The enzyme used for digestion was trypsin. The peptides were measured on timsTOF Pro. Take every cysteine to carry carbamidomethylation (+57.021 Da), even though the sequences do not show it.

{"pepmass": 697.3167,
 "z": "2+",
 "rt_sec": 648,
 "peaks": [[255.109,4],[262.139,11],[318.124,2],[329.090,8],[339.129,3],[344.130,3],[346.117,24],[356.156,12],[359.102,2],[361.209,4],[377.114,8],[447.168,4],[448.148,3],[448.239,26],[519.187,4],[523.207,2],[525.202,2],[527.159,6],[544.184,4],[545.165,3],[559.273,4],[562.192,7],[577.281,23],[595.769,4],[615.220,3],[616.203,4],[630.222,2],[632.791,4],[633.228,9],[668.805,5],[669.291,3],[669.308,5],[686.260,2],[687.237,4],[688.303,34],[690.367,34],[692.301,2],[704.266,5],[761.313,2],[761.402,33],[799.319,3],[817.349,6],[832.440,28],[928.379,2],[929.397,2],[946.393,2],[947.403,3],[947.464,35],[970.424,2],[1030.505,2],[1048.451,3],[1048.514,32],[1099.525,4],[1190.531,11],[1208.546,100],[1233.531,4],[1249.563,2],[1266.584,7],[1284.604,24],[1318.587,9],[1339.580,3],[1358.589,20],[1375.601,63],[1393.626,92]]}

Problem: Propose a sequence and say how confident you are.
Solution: GQCTDAALESVDK (prob. 0.99)

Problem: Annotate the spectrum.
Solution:
262.139 → y2
318.124 → a3
329.090 → b3-NH3
346.117 → b3
359.102 → CTD-H2O internal
361.209 → y3
377.114 → CTD internal
447.168 → b4
448.148 → CTDA internal
448.239 → y4
544.184 → b5-H2O
545.165 → b5-NH3
559.273 → y5-H2O
562.192 → b5
577.281 → y5
595.769 → y11-H2O(2+)
615.220 → b6-H2O
616.203 → b6-NH3
633.228 → b6
668.805 → y12(2+)
669.308 → y12(2+) isotope
686.260 → b7-H2O
687.237 → b7-NH3
690.367 → y6
704.266 → b7
761.402 → y7
817.349 → b8
832.440 → y8
928.379 → b9-H2O
946.393 → b9
947.403 → b9 isotope
947.464 → y9
1030.505 → y10-H2O
1048.514 → y10
1190.531 → y11-H2O
1208.546 → y11
1318.587 → y12-H2O
1393.626 → prec